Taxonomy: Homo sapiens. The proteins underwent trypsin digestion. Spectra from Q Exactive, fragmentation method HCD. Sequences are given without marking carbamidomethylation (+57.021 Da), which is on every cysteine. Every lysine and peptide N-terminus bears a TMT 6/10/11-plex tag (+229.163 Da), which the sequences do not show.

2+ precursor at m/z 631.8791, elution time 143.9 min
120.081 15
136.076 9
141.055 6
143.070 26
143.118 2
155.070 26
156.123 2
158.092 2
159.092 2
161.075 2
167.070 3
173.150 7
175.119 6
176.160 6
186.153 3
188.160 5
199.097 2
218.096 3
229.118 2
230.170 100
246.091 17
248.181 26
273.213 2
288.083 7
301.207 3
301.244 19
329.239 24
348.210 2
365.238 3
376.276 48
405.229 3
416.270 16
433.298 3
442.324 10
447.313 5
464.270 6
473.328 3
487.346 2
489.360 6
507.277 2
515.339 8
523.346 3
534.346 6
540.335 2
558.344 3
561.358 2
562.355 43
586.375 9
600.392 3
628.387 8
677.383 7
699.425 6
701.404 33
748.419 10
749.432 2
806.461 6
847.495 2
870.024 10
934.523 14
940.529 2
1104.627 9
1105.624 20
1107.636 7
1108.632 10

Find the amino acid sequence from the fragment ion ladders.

A neutral mass of 1261.744 Da follows from the precursor at m/z 631.8791 with charge 2+.

With water plus a proton (19.018) as the starting point, the y ladder from the C-terminus reads:
y1 376.276: +357.258 = K(+229.16)
y2 562.355: +186.079 = W
y3 677.383: +115.028 = D
y4 748.419: +71.036 = A
y5 847.495: +99.076 = V
y6 934.523: +87.028 = S
From the final y ion to the whole peptide (MH+): 328.23 = V with the terminal +229.16

b series (read from the N-terminus; start 1.007, a proton):
b1 329.239: +328.232 = V with the terminal +229.16
b2 416.270: +87.031 = S
b3 515.339: +99.069 = V
b4 586.375: +71.036 = A
b5 701.404: +115.029 = D
Last b ion to MH+ minus water: 543.34 = a gap that fits K(+229.16) + W (order open)

Match = VSVADWK, mass (calc.) = 1261.744 Da.

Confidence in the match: confident, 99%
Matched peaks:
  159.092 W immonium
  230.170 cleaved tag
  301.244 a1
  329.239 b1
  376.276 y1
  416.270 b2
  487.346 a3
  515.339 b3
  562.355 y2
  586.375 b4
  677.383 y3
  701.404 b5
  748.419 y4
  847.495 y5
  934.523 y6